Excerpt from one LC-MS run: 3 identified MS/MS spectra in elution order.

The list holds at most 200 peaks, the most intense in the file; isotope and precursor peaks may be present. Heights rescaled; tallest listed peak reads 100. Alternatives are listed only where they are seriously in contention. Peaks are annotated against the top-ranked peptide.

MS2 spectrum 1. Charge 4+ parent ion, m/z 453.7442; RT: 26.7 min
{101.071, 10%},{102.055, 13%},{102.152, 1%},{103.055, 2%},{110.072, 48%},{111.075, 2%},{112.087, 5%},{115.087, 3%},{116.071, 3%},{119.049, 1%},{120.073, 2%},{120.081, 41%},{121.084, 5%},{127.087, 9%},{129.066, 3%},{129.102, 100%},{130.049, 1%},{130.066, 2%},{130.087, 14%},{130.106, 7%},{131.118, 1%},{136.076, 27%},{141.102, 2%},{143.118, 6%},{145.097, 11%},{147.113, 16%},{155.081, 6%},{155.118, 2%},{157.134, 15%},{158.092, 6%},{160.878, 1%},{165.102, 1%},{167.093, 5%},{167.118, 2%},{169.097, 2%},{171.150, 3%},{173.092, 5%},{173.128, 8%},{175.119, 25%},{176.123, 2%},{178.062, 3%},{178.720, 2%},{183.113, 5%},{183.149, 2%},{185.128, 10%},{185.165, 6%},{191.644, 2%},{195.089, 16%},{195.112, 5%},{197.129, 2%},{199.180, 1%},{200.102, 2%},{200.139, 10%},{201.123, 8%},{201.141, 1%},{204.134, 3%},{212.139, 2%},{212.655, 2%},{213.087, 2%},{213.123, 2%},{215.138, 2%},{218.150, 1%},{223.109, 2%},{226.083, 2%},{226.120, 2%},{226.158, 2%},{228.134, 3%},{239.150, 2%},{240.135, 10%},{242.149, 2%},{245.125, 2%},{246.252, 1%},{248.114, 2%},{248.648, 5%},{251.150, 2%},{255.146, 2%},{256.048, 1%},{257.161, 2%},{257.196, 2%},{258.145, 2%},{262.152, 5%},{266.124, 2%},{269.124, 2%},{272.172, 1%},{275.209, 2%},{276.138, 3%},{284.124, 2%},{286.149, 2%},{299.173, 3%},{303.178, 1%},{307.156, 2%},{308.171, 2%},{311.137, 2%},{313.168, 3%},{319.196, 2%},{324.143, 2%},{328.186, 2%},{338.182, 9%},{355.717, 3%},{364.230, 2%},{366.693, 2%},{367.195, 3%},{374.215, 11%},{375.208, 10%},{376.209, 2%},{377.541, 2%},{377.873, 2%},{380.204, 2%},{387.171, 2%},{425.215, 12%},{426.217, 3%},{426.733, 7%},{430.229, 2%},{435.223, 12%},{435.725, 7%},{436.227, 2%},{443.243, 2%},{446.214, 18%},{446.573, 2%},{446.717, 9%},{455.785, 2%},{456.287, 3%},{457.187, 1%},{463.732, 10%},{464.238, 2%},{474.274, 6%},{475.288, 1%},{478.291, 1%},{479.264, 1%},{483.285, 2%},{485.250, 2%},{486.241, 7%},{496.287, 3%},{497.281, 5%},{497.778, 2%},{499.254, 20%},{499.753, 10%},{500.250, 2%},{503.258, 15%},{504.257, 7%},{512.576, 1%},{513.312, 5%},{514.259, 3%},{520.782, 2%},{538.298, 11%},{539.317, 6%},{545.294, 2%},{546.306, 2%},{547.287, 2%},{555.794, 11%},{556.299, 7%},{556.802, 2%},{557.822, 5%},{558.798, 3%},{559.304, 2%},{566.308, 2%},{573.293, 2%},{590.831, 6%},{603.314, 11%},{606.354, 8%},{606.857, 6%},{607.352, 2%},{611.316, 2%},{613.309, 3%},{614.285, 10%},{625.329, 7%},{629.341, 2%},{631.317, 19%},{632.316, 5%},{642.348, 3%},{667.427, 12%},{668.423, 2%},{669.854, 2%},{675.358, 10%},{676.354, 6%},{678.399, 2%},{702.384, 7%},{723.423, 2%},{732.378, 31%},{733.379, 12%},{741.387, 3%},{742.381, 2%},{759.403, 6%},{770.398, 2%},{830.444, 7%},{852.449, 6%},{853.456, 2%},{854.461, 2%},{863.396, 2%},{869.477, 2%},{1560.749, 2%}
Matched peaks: 102.055 imm. E, 110.072 imm. H, 111.075 imm. H M+1, 112.087 imm. R-NH3, 136.076 imm. Y, 158.092 y1-NH3, 175.119 y1, 176.123 y1 M+1, 212.139 b2-CH4SO, 242.149 int. LAG, 245.125 y2-NH3, 262.152 y2, 266.124 int. AGH, 276.138 b2, 308.171 int. GHL, 328.186 int. VVE, 338.182 y5++, 366.693 y6++, 375.208 b3, 376.209 b3 M+1, 425.215 y3, 426.217 y3 M+1, 435.223 y7++, 435.725 y7++ M+1, 436.227 y7++ M+2, 463.732 y8++, 464.238 y8++ M+1, 474.274 b4, 499.254 y9++, 499.753 y9++ M+1, 500.250 y9++ M+2, 538.298 y4, 539.317 b5-CH4SO, 547.287 y10-NH3++, 555.794 y10++, 556.299 y10++ M+1, 556.802 y10++ M+2, 603.314 b5, 669.854 y12++, 675.358 y5, 702.384 b6, 732.378 y6, 733.379 y6 M+1, 869.477 b8-NH3
Ranked matches:
* M(ox)KVVEVLAGHGHLYSR: 0.99
Modifications: oxidation on M1 | Matched intensity: 34%

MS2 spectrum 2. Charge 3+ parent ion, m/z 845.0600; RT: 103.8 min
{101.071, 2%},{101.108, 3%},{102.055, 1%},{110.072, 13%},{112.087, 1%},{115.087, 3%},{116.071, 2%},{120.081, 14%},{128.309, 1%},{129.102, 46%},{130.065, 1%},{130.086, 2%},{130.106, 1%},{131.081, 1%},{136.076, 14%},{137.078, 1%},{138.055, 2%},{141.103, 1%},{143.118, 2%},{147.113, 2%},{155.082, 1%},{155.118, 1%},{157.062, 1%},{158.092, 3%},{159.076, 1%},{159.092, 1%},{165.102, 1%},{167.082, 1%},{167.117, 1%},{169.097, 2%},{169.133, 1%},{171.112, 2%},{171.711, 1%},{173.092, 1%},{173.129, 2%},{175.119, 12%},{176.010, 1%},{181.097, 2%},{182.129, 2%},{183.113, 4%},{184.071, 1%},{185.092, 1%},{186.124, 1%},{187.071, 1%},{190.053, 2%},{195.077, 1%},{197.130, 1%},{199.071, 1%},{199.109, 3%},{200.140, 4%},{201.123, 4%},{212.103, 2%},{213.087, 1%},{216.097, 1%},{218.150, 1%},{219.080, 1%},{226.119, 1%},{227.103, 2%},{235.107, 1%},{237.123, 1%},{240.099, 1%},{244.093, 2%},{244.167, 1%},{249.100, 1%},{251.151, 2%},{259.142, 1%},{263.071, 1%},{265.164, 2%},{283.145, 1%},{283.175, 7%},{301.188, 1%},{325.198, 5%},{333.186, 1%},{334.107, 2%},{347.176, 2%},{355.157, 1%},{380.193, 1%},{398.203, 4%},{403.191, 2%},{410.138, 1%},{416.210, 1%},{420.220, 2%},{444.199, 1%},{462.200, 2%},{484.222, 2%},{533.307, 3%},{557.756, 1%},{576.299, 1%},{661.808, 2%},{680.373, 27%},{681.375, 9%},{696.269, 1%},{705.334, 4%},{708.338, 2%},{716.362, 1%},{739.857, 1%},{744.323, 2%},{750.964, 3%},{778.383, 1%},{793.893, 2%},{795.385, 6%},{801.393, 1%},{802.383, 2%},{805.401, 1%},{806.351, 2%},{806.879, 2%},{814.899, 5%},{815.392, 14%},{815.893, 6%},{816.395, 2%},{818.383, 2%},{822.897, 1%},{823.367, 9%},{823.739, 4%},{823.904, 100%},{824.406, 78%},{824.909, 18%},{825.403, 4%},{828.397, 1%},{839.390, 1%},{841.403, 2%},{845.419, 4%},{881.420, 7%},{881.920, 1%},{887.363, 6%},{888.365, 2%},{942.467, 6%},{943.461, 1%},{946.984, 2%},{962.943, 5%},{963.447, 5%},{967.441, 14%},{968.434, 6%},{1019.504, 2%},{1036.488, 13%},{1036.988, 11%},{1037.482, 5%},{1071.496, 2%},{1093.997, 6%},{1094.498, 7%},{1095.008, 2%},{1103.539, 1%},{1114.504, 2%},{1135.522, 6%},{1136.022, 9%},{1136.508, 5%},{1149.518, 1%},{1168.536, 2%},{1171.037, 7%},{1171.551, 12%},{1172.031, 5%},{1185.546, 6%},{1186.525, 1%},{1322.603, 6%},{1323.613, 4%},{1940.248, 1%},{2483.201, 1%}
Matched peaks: 101.108 a1, 102.055 imm. E, 110.072 imm. H, 112.087 imm. R-NH3, 120.081 imm. F, 131.081 int. GT-CO, 136.076 imm. Y, 137.078 imm. Y M+1, 141.103 int. PA-CO, 158.092 y1-NH3, 159.076 int. GT, 169.097 int. PA, 173.129 int. IS-CO, 175.119 y1, 182.129 b2-H2O, 183.113 b2-NH3, 185.092 int. DP-CO, 200.140 b2, 201.123 int. IS, 213.087 int. DP, 216.097 int. NE-CO, 219.080 int. AM(ox), 244.093 int. NE, 259.142 y2-NH3, 263.071 int. M(ox)D, 283.175 b3-CH4SO, 325.198 int. PAR, 333.186 y3, 334.107 int. AM(ox)D, 347.176 b3, 398.203 y7++, 403.191 y4-NH3, 410.138 int. M(ox)DF, 420.220 y4, 444.199 b4-H2O, 462.200 b4, 533.307 y5, 576.299 int. PARHN, 661.808 y11++, 680.373 y6, 681.375 y6 M+1, 708.338 b6-CH4SO, 739.857 y12++, 778.383 y7-NH3, 795.385 y7, 814.899 y14-H2O++, 815.392 y14-NH3++, 815.893 y14-NH3++ M+1, 816.395 y14-NH3++ M+2, 823.367 b7-CH4SO, 823.904 y14++, 824.406 y14++ M+1, 824.909 y14++ M+2, 825.403 y14++ M+3, 839.390 parent-NH3+++, 881.420 y15++, 881.920 y15++ M+1, 887.363 b7, 888.365 b7 M+1, 942.467 y8, 962.943 y16++, 963.447 y16++ M+1, 1036.488 y17++, 1036.988 y17++ M+1, 1037.482 y17++ M+2, 1071.496 y9, 1093.997 y18++, 1094.498 y18++ M+1, 1095.008 y18++ M+2, 1168.536 y10-NH3, 1171.037 b20-H2O++, 1185.546 y10, 1322.603 y11, 1323.613 y11 M+1
Ranked matches:
* KAM(ox)DFYDPARHNEFDFISGTR: 0.99
Modifications: oxidation on M3 | Matched intensity: 70%

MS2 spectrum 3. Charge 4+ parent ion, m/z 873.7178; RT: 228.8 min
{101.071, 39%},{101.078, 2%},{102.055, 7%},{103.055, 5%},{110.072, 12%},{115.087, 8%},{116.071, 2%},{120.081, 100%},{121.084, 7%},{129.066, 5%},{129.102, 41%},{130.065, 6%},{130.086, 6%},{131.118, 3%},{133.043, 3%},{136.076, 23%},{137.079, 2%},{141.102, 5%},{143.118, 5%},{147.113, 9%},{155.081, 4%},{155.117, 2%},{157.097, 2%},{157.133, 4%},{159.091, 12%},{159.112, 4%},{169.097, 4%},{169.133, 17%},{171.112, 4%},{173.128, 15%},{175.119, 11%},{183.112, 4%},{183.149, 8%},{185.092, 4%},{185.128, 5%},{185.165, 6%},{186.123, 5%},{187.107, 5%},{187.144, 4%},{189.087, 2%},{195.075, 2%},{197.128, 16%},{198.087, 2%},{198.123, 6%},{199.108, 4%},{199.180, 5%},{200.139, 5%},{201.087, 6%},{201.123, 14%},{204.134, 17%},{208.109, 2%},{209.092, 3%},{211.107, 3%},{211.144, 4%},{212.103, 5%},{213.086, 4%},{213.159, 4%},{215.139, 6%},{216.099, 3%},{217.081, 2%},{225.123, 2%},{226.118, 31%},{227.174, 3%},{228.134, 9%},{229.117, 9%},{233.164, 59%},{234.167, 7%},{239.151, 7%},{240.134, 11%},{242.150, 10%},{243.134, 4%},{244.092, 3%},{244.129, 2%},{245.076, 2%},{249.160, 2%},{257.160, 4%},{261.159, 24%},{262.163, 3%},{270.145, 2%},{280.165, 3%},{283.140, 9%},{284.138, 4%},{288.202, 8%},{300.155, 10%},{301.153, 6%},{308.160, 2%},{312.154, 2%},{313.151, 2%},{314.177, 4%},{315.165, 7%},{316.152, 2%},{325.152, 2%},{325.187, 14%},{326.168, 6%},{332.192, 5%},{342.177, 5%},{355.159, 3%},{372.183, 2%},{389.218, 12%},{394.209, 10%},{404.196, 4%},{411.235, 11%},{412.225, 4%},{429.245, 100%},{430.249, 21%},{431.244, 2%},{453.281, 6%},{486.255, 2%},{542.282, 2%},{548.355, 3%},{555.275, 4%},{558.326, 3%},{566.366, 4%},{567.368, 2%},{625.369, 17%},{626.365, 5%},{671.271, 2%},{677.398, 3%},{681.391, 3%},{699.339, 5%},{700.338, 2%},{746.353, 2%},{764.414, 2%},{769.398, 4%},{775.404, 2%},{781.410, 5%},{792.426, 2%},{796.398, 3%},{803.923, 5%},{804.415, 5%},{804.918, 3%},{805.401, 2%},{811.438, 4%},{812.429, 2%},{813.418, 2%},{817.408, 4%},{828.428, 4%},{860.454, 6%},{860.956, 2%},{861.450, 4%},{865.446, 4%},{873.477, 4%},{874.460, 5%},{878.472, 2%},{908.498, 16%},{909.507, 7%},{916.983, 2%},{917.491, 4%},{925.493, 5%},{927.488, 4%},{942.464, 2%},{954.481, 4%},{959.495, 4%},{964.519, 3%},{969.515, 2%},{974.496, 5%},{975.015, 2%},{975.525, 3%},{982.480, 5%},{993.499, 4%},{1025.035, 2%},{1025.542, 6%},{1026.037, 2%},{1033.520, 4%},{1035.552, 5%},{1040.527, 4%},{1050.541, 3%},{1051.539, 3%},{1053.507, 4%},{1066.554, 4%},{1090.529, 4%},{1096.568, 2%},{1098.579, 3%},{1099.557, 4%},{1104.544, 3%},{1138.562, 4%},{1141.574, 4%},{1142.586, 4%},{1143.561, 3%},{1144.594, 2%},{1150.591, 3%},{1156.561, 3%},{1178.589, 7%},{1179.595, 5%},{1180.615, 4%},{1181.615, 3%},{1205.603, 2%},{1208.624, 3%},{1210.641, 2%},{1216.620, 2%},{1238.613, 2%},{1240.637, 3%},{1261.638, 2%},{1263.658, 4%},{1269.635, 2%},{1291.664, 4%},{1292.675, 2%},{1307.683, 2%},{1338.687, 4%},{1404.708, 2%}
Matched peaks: 101.071 imm. Q, 102.055 imm. E, 120.081 imm. F, 121.084 imm. F M+1, 129.102 y1-H2O, 130.086 y1-NH3, 147.113 y1, 159.091 imm. W, 186.123 y2-H2O, 187.107 y2-NH3, 204.134 y2, 233.164 a2, 234.167 a2 M+1, 261.159 b2, 262.163 b2 M+1, 283.140 int. PQG, 300.155 int. LGE, 315.165 y3-NH3, 325.187 int. QPV, 332.192 y3, 389.218 b3, 411.235 y4-H2O, 429.245 y4, 430.249 y4 M+1, 453.281 int. PVQK, 566.366 int. PVQKI, 567.368 int. PVQKI M+1, 625.369 y6, 681.391 int. PVQKID, 775.404 y13++, 803.923 y14++, 811.438 y7, 860.454 y15++, 860.956 y15++ M+1, 908.498 y8, 909.507 y8 M+1, 1025.035 y18++, 1269.635 y22++, 1307.683 y11
Ranked matches:
* FLQPVQKIDM(ox)NLTDLLGELQRDPWPVPQGK: 0.90
Modifications: oxidation on M10 | Matched intensity: 46%

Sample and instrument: Organism of origin: Homo sapiens. Proteome study of primary human endothelial cells and fibroblasts activated with interleukin 1-beta, fractionated into secreted, cytoplasmic and nuclear proteins to define cell type-specific inflammatory signatures. This dataset holds the cytoplasmic fraction of stimulated dermal fibroblasts only. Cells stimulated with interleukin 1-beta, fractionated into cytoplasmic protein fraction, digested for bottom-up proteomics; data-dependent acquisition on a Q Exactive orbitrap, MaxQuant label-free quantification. Enzyme used for proteolysis: trypsin. The spectra were recorded with HCD fragmentation.